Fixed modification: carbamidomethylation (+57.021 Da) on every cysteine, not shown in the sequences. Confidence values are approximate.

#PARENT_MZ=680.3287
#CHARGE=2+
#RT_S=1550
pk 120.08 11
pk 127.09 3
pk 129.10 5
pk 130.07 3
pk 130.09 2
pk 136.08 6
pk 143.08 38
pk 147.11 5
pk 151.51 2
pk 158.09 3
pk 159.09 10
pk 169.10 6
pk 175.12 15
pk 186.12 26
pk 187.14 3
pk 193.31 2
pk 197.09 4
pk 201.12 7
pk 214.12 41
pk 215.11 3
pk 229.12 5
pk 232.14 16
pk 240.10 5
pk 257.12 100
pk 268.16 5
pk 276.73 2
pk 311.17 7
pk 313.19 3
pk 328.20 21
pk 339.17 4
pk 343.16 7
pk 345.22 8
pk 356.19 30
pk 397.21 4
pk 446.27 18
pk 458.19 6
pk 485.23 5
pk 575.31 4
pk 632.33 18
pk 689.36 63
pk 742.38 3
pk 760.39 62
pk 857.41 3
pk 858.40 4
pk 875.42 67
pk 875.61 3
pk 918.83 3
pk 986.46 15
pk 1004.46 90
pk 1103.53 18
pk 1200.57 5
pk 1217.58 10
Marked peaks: b1 at 143.08, y1-NH3 at 158.09, y1 at 175.12, int(NV-CO) at 186.12, int(VE-CO) at 201.12, int(NV) at 214.12, y2-NH3 at 215.11, int(VE) at 229.12, y2 at 232.14, b2-NH3 at 240.10, b2 at 257.12, a3 at 328.20, b3-NH3 at 339.17, int(NVE) at 343.16, y3 at 345.22, b3 at 356.19, y4 at 446.27, int(NVED) at 458.19, b4 at 485.23, y5 at 575.31, y6 at 632.33, y7 at 689.36, y8-H2O at 742.38, y8 at 760.39, y9-H2O at 857.41, y9-NH3 at 858.40, y9 at 875.42, y10-H2O at 986.46, y10 at 1004.46, y11 at 1103.53, y12 at 1217.58
Best candidate: [Carbamyl]-VNVEDAGGETLGR
Est. probability: 0.80
Lower-ranked matches: n/a

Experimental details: This sample is of Homo sapiens origin. Recorded for this sample: material: cord blood serum; clinical group: HLA-conferred type 1 diabetes risk; time: birth. Enzyme: trypsin. Peptides were fragmented with HCD and the spectra were recorded on Q Exactive HF.